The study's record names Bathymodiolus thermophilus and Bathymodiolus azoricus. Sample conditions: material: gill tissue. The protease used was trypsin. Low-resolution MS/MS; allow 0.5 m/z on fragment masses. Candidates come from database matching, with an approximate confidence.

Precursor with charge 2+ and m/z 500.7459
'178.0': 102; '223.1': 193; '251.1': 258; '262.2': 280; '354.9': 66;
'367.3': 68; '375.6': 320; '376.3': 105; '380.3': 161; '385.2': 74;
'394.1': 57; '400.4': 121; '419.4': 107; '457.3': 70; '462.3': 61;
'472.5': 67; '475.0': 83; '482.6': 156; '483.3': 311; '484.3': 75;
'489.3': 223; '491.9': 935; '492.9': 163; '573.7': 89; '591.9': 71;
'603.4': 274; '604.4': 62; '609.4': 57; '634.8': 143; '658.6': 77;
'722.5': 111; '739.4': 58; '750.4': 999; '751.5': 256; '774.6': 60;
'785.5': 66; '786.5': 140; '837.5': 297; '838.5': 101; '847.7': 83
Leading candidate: YSFNNLSR, 99%
Modifications: none
Formula: C44H65N13O14
Error: -0.1 ppm
Matched intensity: 63%
Backbone bonds with an ion: 5 of 7
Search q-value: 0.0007
Observed mass: 999.477 Da
Identified fragments: a2 (223.1) | b2 (251.1) | y2 (262.2) | y6++ (375.6) | y7++ (419.4) | y4 (489.3) | precursor-H2O++ (491.9) | y5 (603.4) | y5 isotope (604.4) | b5-NH3 (609.4) | b6 (739.4) | y6 (750.4) | y6 isotope (751.5) | y7 (837.5) | y7 isotope (838.5)